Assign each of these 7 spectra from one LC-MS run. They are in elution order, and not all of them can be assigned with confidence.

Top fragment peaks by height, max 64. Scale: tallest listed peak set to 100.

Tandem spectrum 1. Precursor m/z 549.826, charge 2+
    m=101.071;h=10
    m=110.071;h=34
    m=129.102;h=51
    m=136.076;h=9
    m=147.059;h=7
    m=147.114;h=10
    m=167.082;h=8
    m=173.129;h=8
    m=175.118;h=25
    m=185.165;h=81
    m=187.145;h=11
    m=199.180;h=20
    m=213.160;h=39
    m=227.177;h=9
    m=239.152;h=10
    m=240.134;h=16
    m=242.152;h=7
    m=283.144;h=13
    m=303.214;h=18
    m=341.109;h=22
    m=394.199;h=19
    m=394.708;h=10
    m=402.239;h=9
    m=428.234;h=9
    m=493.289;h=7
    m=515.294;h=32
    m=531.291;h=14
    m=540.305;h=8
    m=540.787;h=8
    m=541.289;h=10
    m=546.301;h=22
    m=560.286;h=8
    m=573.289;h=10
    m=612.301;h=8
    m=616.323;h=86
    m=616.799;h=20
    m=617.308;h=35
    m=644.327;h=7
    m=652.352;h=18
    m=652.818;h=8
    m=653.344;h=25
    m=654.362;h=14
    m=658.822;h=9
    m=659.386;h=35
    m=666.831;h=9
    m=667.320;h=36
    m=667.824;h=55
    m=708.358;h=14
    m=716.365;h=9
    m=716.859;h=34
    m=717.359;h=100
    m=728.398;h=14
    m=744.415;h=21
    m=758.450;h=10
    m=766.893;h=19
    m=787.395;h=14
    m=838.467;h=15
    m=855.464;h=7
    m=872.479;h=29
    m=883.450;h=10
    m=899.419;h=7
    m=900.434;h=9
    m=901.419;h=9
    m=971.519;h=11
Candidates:
- IIQKPVAC(+71.04)R 70%
Matched peaks:
* 101.07 = imm(Q)
* 175.12 = y1
* 199.18 = a2
* 227.18 = b2
* 428.23 = y7-NH3^2
* 493.29 = y8^2
* 616.32 = y5
* 744.42 = y6
* 855.46 = y7-NH3
* 872.48 = y7

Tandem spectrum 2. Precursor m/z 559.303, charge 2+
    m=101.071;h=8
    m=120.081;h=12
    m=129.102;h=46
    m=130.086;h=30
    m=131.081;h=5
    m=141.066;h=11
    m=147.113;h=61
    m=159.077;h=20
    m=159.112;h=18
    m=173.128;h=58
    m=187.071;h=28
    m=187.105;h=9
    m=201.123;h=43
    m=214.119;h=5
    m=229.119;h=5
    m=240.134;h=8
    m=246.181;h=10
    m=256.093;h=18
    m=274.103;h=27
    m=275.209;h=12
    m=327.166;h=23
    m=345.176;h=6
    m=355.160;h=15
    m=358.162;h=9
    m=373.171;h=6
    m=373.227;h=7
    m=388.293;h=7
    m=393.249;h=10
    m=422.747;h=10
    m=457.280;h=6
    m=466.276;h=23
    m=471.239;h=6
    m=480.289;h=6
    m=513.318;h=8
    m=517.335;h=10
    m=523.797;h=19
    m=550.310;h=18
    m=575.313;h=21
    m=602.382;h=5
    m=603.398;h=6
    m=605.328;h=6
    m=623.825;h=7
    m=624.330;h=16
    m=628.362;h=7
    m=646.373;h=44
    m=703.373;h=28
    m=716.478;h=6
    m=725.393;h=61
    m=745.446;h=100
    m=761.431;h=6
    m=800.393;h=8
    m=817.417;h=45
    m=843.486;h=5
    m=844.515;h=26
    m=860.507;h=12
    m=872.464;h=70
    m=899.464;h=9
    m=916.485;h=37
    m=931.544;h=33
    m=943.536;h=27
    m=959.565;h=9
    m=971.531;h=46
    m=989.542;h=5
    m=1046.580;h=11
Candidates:
- SIVNGAGETLR with an M+1 precursor 75%
Matched peaks:
* 173.13 = a2
* 201.12 = b2
* 575.31 = y5
* 703.37 = y7
* 800.39 = y8-NH3
* 817.42 = y8
* 899.46 = y9-NH3
* 916.49 = y9

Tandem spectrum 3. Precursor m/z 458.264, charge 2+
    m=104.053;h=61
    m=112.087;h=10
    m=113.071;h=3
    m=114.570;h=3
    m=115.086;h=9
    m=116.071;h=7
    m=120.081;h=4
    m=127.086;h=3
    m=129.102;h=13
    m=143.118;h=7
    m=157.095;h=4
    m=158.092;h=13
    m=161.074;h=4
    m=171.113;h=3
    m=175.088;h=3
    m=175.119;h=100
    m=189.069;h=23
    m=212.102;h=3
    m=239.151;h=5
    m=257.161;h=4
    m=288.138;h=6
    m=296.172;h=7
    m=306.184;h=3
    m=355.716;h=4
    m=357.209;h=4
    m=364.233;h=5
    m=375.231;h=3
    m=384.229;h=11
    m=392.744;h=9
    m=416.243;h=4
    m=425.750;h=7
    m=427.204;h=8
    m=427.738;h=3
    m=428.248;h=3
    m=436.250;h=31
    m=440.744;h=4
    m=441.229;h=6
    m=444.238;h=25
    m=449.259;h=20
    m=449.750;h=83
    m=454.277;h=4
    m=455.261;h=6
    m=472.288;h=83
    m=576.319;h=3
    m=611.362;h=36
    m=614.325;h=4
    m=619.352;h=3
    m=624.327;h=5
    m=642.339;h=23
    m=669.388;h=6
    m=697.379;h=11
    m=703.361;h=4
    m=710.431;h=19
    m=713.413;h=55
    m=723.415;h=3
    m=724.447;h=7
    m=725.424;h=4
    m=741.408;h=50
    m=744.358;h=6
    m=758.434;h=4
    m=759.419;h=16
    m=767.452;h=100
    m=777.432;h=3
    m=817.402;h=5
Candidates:
- MGVRPTVR 99%
Molecular formula: C38H70N14O10S
Species: Akkermansia muciniphila
Cleavage: one end was not made by the enzyme
Order not fixed by the main ion series: none
Matched peaks:
* 104.05 = imm(M)
* 112.09 = imm(R-NH3)
* 158.09 = y1-NH3
* 161.07 = a2
* 175.12 = y1
* 189.07 = b2
* 257.16 = y2-NH3
* 288.14 = b3
* 306.18 = y5-NH3^2
* 355.72 = y6-NH3^2
* 364.23 = y6^2
* 375.23 = y3
* 384.23 = y7-NH3^2
* 392.74 = y7^2
* 416.24 = a4
* 444.24 = b4
* 449.26 = p-H2O^2
* 449.75 = p-NH3^2
* 454.28 = y4-H2O
* 455.26 = y4-NH3
* 472.29 = y4
* 611.36 = y5-NH3
* 624.33 = b6-H2O
* 642.34 = b6
* 710.43 = y6-NH3
* 713.41 = a7
* 741.41 = b7
* 767.45 = y7-NH3

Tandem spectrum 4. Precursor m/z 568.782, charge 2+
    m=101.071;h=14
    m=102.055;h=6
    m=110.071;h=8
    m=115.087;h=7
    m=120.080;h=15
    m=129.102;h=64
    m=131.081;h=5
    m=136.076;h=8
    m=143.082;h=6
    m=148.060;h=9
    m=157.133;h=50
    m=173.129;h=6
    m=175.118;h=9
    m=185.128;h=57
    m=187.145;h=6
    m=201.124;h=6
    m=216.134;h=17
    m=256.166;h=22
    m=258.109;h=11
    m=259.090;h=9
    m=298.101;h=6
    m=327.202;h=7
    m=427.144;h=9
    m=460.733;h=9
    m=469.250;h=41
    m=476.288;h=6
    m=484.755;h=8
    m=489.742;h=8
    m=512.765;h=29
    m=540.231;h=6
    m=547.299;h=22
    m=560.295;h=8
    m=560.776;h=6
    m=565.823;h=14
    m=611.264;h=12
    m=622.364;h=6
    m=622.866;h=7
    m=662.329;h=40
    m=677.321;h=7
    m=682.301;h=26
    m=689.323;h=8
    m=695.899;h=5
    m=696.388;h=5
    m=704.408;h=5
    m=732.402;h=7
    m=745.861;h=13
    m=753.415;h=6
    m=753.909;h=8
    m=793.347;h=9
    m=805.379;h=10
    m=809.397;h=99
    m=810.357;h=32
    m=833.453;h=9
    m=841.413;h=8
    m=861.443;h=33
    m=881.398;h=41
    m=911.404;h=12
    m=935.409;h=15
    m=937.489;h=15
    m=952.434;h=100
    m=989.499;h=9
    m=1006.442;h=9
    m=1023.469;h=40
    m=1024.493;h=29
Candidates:
- LAAAQAALEQE plus a sodium ion in place of a proton (+21.982 Da), site not determined 90%
Species: Akkermansia muciniphila
Matched peaks:
* 101.07 = imm(Q)
* 102.06 = imm(E)
* 115.09 = internal-AA-CO
* 143.08 = internal-AA
* 148.06 = y1
* 157.13 = a2
* 185.13 = b2
* 256.17 = b3
* 258.11 = y2-H2O
* 259.09 = y2-NH3
* 327.20 = b4
* 427.14 = y3
* 540.23 = y4
* 611.26 = y5
* 682.30 = y6
* 810.36 = y7
* 833.45 = a9
* 861.44 = b9
* 881.40 = y8
* 935.41 = y9-NH3
* 952.43 = y9
* 989.50 = b10
* 1006.44 = y10-NH3
* 1023.47 = y10

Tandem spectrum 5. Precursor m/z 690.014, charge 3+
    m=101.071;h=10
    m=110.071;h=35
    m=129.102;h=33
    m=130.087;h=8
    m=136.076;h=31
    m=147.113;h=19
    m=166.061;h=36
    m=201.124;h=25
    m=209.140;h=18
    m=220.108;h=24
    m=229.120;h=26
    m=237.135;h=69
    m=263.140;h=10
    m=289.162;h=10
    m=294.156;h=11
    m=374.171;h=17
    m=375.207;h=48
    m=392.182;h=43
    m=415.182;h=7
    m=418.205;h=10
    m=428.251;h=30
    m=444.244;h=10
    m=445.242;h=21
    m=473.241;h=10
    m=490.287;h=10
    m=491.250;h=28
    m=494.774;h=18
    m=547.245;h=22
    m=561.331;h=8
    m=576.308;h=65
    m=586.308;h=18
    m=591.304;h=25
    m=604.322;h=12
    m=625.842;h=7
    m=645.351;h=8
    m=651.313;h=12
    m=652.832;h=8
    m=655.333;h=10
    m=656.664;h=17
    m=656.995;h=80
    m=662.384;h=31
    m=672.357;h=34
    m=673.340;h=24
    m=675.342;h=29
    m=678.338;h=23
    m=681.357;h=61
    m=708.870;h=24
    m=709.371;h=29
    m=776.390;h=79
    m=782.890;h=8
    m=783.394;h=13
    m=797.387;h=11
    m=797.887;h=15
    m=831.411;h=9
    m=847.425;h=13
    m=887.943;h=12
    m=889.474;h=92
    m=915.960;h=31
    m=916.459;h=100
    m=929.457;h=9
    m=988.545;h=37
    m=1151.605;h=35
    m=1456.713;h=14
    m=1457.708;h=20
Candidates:
- VHGLEDIPFREEAAQ(+0.98)PMK 45%
Matched peaks:
* 110.07 = imm(H)
* 129.10 = y1-H2O
* 130.09 = y1-NH3
* 147.11 = y1
* 209.14 = a2
* 237.14 = b2
* 294.16 = b3
* 375.21 = y3
* 415.18 = internal-GLED
* 473.24 = internal-DIPF
* 651.31 = b6
* 652.83 = y11^2
* 657.00 = y17^3
* 709.37 = y12^2
* 782.89 = b14^2
* 783.39 = b14^2 isotope
* 831.41 = y14^2
* 847.43 = b15^2
* 887.94 = y15^2
* 916.46 = y16^2

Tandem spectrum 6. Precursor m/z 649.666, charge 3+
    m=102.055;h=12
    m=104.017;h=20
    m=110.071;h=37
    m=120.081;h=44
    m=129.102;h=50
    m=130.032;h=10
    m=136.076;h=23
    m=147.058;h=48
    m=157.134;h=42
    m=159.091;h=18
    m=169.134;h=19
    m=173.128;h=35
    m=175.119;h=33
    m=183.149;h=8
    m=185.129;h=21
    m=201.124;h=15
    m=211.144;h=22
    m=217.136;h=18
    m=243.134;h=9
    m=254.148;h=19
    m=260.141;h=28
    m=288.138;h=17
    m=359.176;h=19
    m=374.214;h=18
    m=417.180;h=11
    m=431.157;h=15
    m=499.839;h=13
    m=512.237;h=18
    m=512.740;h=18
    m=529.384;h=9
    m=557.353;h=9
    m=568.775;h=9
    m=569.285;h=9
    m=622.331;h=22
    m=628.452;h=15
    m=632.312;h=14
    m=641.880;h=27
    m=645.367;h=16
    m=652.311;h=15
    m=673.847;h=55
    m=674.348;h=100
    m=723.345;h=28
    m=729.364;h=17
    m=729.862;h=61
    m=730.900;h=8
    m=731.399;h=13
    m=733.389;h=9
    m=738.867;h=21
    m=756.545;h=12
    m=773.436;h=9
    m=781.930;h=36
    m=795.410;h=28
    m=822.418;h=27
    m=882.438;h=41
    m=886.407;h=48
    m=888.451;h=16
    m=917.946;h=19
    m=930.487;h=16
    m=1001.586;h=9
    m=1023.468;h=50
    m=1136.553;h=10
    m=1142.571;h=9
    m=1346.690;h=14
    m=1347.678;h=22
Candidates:
- LAC(+71.04)LEPLIHYAYDQAR 70%
Matched peaks:
* 102.06 = imm(E)
* 110.07 = imm(H)
* 136.08 = imm(Y)
* 157.13 = a2
* 175.12 = y1
* 185.13 = b2
* 359.18 = b3
* 374.21 = y3
* 417.18 = internal-C(+71.04)LE
* 512.24 = y8^2
* 512.74 = y8^2 isotope
* 568.78 = y9^2
* 652.31 = y5
* 673.85 = y11^2
* 723.35 = y6
* 729.36 = y12-H2O^2
* 886.41 = y7
* 1023.47 = y8
* 1136.55 = y9
* 1346.69 = y11

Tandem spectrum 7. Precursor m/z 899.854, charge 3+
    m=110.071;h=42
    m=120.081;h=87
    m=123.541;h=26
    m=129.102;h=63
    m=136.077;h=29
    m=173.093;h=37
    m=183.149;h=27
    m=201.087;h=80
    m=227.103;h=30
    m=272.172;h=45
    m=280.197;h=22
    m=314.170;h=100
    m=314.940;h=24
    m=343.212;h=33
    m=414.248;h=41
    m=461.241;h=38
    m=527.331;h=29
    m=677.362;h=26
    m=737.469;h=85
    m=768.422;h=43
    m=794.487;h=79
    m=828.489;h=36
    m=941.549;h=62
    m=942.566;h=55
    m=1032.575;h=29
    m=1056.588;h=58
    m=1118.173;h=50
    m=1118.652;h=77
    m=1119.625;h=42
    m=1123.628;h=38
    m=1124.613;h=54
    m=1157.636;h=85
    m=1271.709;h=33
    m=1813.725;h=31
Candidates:
- AEIFPPIIFLGVGALTDFGPLLAAPR with an M+2 precursor 99%
Molecular formula: C131H203N29O32
Species: Akkermansia muciniphila
Order not fixed by the main ion series: A1-E2, P5-I7, I8-L15, P20-L21, P25-R26
Matched peaks:
* 120.08 = imm(F)
* 173.09 = a2
* 201.09 = b2
* 272.17 = y2
* 314.17 = b3
* 343.21 = y3
* 414.25 = y4
* 461.24 = b4
* 527.33 = y5
* 737.47 = y7
* 768.42 = b7
* 794.49 = y8
* 941.55 = y9
* 1056.59 = y10
* 1157.64 = y11

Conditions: The biological material was derived from Akkermansia muciniphila ATCC BAA-835. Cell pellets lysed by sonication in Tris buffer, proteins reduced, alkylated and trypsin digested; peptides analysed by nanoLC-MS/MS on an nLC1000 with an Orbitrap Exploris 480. Recorded for this sample: strain: MucT (ATCC BAA-835); material: cells; medium: basal medium; treatment: vehicle control; time: 12 h. The digest was prepared with trypsin. Spectra were recorded on Orbitrap Exploris 480 using HCD fragmentation.